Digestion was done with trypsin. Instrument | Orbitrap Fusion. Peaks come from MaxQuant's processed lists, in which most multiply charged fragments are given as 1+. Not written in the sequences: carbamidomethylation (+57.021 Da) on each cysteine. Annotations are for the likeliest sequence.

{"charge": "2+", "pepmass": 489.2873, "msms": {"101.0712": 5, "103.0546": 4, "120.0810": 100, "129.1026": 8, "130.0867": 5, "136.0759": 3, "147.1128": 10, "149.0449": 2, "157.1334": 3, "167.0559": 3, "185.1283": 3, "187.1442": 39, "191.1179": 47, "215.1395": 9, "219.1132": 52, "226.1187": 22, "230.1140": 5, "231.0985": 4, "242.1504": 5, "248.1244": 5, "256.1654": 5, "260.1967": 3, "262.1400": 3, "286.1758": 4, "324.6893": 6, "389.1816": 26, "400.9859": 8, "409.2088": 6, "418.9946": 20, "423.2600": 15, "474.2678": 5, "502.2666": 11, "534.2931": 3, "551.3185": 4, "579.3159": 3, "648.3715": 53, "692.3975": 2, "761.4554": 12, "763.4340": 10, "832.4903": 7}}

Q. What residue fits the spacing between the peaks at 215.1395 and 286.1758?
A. Measured gap 71.0363 versus residue mass 71.0371: a match to alanine (A).

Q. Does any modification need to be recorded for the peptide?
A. The answer is no.

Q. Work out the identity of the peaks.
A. immonium F at 120.0810 | a2 at 187.1442 | y7 at 763.4340 | y1 at 147.1128 | b2 at 215.1395 | y1-H2O at 129.1026 | y3 at 409.2088 | ALA internal at 256.1654 | y1-NH3 at 130.0867 | b3 at 286.1758 | y5 at 579.3159 | y2 at 262.1400 | y6 at 692.3975

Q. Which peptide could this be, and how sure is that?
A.
  TLALAVFDK 99%

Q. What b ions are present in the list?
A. b2 and b3.

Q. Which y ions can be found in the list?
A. y1, y2, y3, y5, y6 and y7.